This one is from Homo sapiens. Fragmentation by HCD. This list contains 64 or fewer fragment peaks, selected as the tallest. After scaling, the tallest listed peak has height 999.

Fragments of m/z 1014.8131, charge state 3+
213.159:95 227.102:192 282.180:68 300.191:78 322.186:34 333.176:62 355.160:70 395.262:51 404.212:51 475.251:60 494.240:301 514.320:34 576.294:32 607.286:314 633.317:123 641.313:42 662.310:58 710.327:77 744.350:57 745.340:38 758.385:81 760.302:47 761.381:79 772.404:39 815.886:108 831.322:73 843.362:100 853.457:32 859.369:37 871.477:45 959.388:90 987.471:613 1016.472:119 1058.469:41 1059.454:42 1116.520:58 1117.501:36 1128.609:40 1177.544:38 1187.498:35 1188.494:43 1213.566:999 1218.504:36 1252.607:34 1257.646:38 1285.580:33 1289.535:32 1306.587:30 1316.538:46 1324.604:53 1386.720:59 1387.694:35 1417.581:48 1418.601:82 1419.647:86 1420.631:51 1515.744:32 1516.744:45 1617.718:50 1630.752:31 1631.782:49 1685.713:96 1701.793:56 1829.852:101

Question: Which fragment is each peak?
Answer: b2 = 213.159, internal PE = 227.102, b3-H2O = 282.180, b3 = 300.191, y3 = 333.176, internal QPE = 355.160, b4-H2O = 395.262, y4 = 404.212, y5 = 475.251, y10^2 = 494.240, b5 = 514.320, y6 = 576.294, y12^2 = 607.286, y7 = 633.317, y13-H2O^2 = 662.310, y8-NH3 = 744.350, y8 = 761.381, b7 = 772.404, b14^2 = 815.886, b8-H2O = 853.457, b8 = 871.477, y10 = 987.471, y11 = 1116.520, b10 = 1128.609, y12 = 1213.566, b11 = 1257.646, y24-H2O^2 = 1306.587, y13-NH3 = 1324.604, b13 = 1515.744, b13+i = 1516.744, b14 = 1630.752, b15 = 1701.793, b16 = 1829.852

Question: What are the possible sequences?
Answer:
#1 VLSLTEEVKEEEEDAQPEPEQGTAAGEK [99%]

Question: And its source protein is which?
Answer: Rhox homeobox family member 2 (RHOXF2, Q9BQY4), residues 32 to 59; the same sequence is also encoded elsewhere (other genes: 1).

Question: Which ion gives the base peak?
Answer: Ion: y12. m/z: 1213.566. Corresponds to the last 12 residues (PEPEQGTAAGEK), charge 1+.